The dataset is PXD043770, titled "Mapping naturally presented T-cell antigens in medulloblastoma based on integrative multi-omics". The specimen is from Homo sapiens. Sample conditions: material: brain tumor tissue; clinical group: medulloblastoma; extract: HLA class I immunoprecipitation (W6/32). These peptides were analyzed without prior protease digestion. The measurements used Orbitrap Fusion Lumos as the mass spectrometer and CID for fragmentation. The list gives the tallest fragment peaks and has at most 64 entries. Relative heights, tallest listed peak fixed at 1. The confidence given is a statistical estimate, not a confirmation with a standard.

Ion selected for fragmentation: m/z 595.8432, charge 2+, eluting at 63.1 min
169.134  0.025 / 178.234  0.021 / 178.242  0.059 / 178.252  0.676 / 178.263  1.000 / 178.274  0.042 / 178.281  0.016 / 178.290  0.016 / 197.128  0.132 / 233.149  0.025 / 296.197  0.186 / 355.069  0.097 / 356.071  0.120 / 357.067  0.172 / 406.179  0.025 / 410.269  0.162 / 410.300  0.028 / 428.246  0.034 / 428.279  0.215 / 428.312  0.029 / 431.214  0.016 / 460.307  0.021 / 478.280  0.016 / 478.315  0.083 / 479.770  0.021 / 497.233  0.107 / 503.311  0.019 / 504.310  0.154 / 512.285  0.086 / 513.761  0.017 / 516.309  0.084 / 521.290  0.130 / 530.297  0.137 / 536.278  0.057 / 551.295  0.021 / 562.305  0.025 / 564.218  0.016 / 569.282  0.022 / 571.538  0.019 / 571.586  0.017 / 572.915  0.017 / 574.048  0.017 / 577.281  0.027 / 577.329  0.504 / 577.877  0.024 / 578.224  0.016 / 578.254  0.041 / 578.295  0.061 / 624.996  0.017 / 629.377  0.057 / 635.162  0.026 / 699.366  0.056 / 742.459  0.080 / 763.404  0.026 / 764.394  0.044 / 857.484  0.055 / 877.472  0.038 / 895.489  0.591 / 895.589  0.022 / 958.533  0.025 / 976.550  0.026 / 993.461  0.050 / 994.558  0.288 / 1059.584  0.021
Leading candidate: PVVPVHLDTTI
Certainty: 0.99
Modifications: none
Formula: C55H91N13O16
Calculated monoisotopic mass: 1189.6707 Da
Error: +1.0 ppm
Bonds covered: 8 of 10
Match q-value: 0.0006
Organism: Homo sapiens
Fragment annotation:
169.134  0.025 [a2] / 178.234  0.021 [?] / 178.242  0.059 [?] / 178.252  0.676 [?] / 178.263  1.000 [?] / 178.274  0.042 [?] / 178.281  0.016 [?] / 178.290  0.016 [?] / 197.128  0.132 [b2] / 233.149  0.025 [y2] / 296.197  0.186 [b3] / 355.069  0.097 [?] / 356.071  0.120 [?] / 357.067  0.172 [?] / 406.179  0.025 [?] / 410.269  0.162 [?] / 410.300  0.028 [?] / 428.246  0.034 [?] / 428.279  0.215 [?] / 428.312  0.029 [?] / 431.214  0.016 [y4-H2O] / 460.307  0.021 [?] / 478.280  0.016 [?] / 478.315  0.083 [?] / 479.770  0.021 [b9²⁺] / 497.233  0.107 [?] / 503.311  0.019 [?] / 504.310  0.154 [?] / 512.285  0.086 [?] / 513.761  0.017 [?] / 516.309  0.084 [?] / 521.290  0.130 [b10-H2O²⁺] / 530.297  0.137 [b10²⁺] / 536.278  0.057 [?] / 551.295  0.021 [?] / 562.305  0.025 [y5] / 564.218  0.016 [?] / 569.282  0.022 [?] / 571.538  0.019 [?] / 571.586  0.017 [?] / 572.915  0.017 [?] / 574.048  0.017 [?] / 577.281  0.027 [?] / 577.329  0.504 [?] / 577.877  0.024 [?] / 578.224  0.016 [?] / 578.254  0.041 [?] / 578.295  0.061 [?] / 624.996  0.017 [?] / 629.377  0.057 [b6] / 635.162  0.026 [?] / 699.366  0.056 [y6] / 742.459  0.080 [b7] / 763.404  0.026 [?] / 764.394  0.044 [?] / 857.484  0.055 [b8] / 877.472  0.038 [y8-H2O] / 895.489  0.591 [y8] / 895.589  0.022 [?] / 958.533  0.025 [b9] / 976.550  0.026 [y9-H2O] / 993.461  0.050 [?] / 994.558  0.288 [y9] / 1059.584  0.021 [b10]